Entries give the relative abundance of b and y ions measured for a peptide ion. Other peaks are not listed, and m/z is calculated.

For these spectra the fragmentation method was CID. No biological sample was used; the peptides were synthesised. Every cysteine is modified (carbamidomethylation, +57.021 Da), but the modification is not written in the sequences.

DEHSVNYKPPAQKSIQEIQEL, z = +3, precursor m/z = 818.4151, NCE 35
382.1357	14	b3
389.2031	10	y3
423.1748	7	b7 2+
469.1678	10	b4
487.2223	5	b8 2+
502.2871	5	y4
535.7487	7	b9 2+
568.2361	14	b5
584.2751	3	b10 2+
608.3326	3	y10 2+
619.7936	10	b11 2+
631.3297	5	y5
643.8512	2	y11 2+
682.2791	22	b6
683.8229	21	b12 2+
692.3776	5	y12 2+
740.9039	33	y13 2+
747.8704	10	b13 2+
759.3883	17	y6
791.3864	9	b14 2+
804.9514	12	y14 2+
845.3424	33	b7
847.9285	14	b15 2+
886.4831	12	y15 2+
911.9578	21	b16 2+
943.5045	45	y16 2+
959.5044	9	y8
973.4374	36	b8
976.4791	34	b17 2+
993.0388	33	y17 2+
1033.0211	100	b18 2+
1036.5548	59	y18 2+
1070.4901	3	b9
1087.5994	10	y9
1097.0504	93	b19 2+
1105.0842	10	y19 2+
1161.5717	14	b20 2+
1366.6385	3	b12
1383.7478	3	y12
1480.8005	9	y13

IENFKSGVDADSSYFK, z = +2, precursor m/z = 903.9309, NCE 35
294.1812	4	y2
357.1768	2	b3
457.2445	6	y3
504.2453	2	b4
516.2377	2	y9 2+
531.2667	2	b10 2+
544.2766	10	y4
588.2644	3	y11 2+
588.7802	2	b11 2+
631.3086	31	y5
632.3402	40	b5
652.3119	4	y12 2+
675.8123	2	b13 2+
719.3723	23	b6
725.8461	8	y13 2+
746.3356	25	y6
757.3439	2	b14 2+
776.3937	10	b7
782.8676	76	y14 2+
817.3727	29	y7
830.8781	7	b15 2+
847.3889	70	y15 2+
875.4622	33	b8
932.3996	53	y8
990.4891	16	b9
1031.4680	11	y9
1061.5262	17	b10
1088.4895	58	y10
1175.5215	100	y11
1176.5531	75	b11
1263.5852	5	b12
1350.6172	3	b13
1513.6805	6	b14
1564.7278	5	y14
1660.7489	7	b15

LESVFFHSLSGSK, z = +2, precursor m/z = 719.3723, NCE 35
243.1339	8	b2
289.6609	1	y6 2+
291.1663	3	y3
330.1660	5	b3
358.1903	2	y7 2+
378.1983	8	y4
429.2344	4	b4
431.7245	2	y8 2+
474.2347	1	b8 2+
491.2824	8	y5
505.2587	14	y9 2+
530.7767	2	b9 2+
554.7929	11	y10 2+
574.2928	2	b10 2+
576.3028	7	b5
578.3144	30	y6
598.3090	100	y11 2+
602.8035	1	b11 2+
646.3195	1	b12 2+
662.8303	17	y12 2+
860.4301	13	b7
862.4418	53	y8
947.4622	4	b8
1009.5101	68	y9
1060.5463	4	b9
1108.5786	8	y10
1147.5782	5	b10
1195.6106	21	y11
1204.5997	2	b11
1291.6317	6	b12

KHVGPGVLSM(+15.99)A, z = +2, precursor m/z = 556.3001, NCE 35
237.0903	15	y2
260.1555	3	b5 2+
266.1612	11	b2
324.1224	15	y3
338.2005	5	b7 2+
365.2296	38	b3
394.7425	5	b8 2+
422.2510	15	b4
437.2065	23	y4
438.2585	12	b9 2+
492.2526	25	y10 2+
511.7762	62	b10 2+
519.3038	38	b5
536.2748	100	y5
576.3253	16	b6
593.2963	7	y6
675.3937	62	b7
690.3491	21	y7
747.3705	62	y8
788.4777	47	b8
846.4390	23	y9
875.5098	22	b9
983.4979	3	y10

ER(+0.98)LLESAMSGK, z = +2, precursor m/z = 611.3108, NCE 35
204.1343	10	y2
287.1350	7	b2
291.1663	30	y3
355.1629	8	y7 2+
365.1925	5	b6 2+
400.2191	14	b3
400.7111	3	b7 2+
411.7049	6	y8 2+
422.2068	15	y4
466.2313	2	b8 2+
468.2469	4	y9 2+
493.2439	15	y5
509.7473	3	b9 2+
513.3031	7	b4
538.2581	6	b10 2+
546.7896	16	y10 2+
580.2759	100	y6
642.3457	2	b5
709.3185	81	y7
729.3777	2	b6
800.4149	1	b7
822.4026	59	y8
931.4553	8	b8
935.4866	52	y9
1018.4874	6	b9
1075.5088	8	b10
1092.5718	4	y10